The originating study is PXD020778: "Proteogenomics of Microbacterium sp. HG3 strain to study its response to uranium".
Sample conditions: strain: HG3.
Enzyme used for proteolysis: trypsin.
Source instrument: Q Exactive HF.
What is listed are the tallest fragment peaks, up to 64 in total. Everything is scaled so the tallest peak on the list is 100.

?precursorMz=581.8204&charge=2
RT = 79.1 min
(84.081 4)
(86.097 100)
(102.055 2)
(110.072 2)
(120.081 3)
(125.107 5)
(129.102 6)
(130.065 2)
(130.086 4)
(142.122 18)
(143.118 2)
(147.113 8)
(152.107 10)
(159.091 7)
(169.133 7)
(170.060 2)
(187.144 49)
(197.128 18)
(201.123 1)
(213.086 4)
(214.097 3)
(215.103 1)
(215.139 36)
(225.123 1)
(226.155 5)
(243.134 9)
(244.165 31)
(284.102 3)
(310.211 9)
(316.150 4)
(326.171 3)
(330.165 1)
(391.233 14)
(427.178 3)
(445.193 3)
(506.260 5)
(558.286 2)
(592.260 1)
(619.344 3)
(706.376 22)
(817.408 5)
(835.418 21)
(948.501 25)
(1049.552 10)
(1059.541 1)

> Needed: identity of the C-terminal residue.
The residue is lysine (K).

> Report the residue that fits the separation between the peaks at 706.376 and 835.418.
They sit 129.042 apart, and that matches glutamate (E) (residue mass 129.043).

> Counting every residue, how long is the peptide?
Its length is 10 residues.

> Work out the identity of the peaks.
  147.113 y1
  244.165 y2
  391.233 y3
  506.260 y4
  619.344 y5
  706.376 y6
  835.418 y7
  948.501 y8
  1049.552 y9
  215.139 b2
  129.102 y1-H2O
  130.086 y1-NH3
  226.155 y2-H2O
  817.408 y7-H2O
  197.128 b2-H2O
  310.211 b3-H2O
  187.144 a2
  201.123 SL internal
  225.123 LE-H2O internal
  243.134 LE internal
  316.150 SLD internal
  330.165 LES internal
  445.193 ESLD internal
  84.081 Imm-K-NH3
  86.097 Imm-L/I
  102.055 Imm-E
  120.081 Imm-F

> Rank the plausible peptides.
LTLESLDFPK, 99%

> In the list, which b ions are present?
b2.

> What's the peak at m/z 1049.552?
The ion observed at m/z 1049.552 is y9. It represents the last 9 residues (TLESLDFPK), charge 1+.

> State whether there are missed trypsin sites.
None were missed.

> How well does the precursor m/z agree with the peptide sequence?
The error is -1.6 ppm relative to the theoretical m/z of 581.8213.